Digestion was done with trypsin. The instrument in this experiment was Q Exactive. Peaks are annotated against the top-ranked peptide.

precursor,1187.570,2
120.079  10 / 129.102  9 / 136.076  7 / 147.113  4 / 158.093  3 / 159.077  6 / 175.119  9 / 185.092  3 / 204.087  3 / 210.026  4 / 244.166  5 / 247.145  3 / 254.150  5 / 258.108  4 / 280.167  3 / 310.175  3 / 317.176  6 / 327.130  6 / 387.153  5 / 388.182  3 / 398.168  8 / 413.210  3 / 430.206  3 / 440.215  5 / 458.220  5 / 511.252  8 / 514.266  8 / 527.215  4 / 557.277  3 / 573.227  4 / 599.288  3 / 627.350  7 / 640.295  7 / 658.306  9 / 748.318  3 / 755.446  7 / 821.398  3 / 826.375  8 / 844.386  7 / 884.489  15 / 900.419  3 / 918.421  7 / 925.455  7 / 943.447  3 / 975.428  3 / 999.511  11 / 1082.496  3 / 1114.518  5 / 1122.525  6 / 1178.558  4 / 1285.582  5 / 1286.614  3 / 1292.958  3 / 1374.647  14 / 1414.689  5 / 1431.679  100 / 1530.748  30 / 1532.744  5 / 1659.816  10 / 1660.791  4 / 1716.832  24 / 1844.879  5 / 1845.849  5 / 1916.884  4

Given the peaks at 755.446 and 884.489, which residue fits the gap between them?
A residue mass of 129.043, that of glutamate (E), matches the observed gap of 129.043.

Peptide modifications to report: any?
Modifications to report: none.

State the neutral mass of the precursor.
2373.125 Da [(m/z − 1.00728) × 2].

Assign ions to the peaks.
  147.113 y(1) +K
  310.175 y(2) +Y
  514.266 y(4) +GF
  627.350 y(5) +L
  755.446 y(6) +K
  884.489 y(7) +E
  999.511 y(8) +D
  1374.647 y(11) +PYD
  1431.679 y(12) +G
  1530.748 y(13) +V
  1716.832 y(14) +W
  1845.849 y(15) +E
  1916.884 y(16) +A
  159.077 b(2) +GT
  458.220 b(5) +IDA
  658.306 b(7) +AE
  844.386 b(8) +W
  943.447 b(9) +V
  1114.518 b(20) 2+
  129.102 y(1)-H2O
  254.150 b(3)-H2O
  440.215 b(5)-H2O
  511.252 b(6)-H2O
  640.295 b(7)-H2O
  826.375 b(8)-H2O
  925.455 b(9)-H2O
  244.166 a(3)
  1178.558 precursor-H2O 2+
  258.108 int. DAA
  387.153 int. DAAE
  748.318 int. PYDDEK
  120.079 Imm-F
  136.076 Imm-Y

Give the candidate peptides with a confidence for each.
GTIDAAEWVGPYDDEKLGFYK (confidence 99%)

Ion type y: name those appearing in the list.
y1, y2, y4, y5, y6, y7, y8, y11, y12, y13, y14, y15 and y16.

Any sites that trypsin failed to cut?
No cut occurred after K16, so the count is 1.

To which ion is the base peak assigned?
The peak at m/z 1431.679 is the ion y(12), which here means the last 12 residues (GPYDDEKLGFYK), charge 1+.